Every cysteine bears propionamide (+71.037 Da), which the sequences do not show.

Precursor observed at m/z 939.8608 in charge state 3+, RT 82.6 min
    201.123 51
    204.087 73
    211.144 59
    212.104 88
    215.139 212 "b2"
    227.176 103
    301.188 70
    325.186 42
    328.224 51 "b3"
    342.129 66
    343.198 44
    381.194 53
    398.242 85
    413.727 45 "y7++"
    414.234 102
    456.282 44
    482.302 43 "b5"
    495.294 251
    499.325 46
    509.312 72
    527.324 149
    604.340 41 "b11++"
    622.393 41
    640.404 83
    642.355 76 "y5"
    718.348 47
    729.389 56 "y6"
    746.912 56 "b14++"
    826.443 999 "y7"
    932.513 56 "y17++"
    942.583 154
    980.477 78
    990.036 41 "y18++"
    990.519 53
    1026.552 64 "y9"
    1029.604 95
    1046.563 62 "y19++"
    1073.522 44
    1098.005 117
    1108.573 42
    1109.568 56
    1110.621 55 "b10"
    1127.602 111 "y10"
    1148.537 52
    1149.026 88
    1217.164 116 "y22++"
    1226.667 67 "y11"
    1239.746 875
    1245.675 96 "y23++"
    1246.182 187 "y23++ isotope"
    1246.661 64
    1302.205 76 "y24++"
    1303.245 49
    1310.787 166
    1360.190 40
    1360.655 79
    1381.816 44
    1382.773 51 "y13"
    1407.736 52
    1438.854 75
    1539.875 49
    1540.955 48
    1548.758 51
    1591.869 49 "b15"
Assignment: TLLGPMLLDRPLDGVVTSLPSPEQLR (confidence 0.99)
Elemental formula: C125H213N33O38S | Theoretical neutral mass: 2816.5470 Da | Precursor error: +4.8 ppm | Bonds covered: 17 of 25 | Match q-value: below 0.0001 | From protein: 1-phosphatidylinositol 4,5-bisphosphate phosphodiesterase delta-1 (PLCD1, P10895) | Protein positions: 407-432 | Observed mass: 2816.561 Da
Probable co-eluting peptide: LLITGAAPISPPVLTFLR/2 at m/z 940.07, with b2 227.176, b7 640.404, y9 1029.604, y11 1239.746, y12 1310.787, y13 1381.816

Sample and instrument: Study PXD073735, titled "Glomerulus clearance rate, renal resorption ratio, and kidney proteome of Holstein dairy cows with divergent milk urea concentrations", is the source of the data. The sample is from Bos taurus. Experimental condition: strain: German Holstein; material: kidney cortex and medulla; medium: total mixed ration, 15% crude protein. enzyme=trypsin. Run on Q Exactive HF.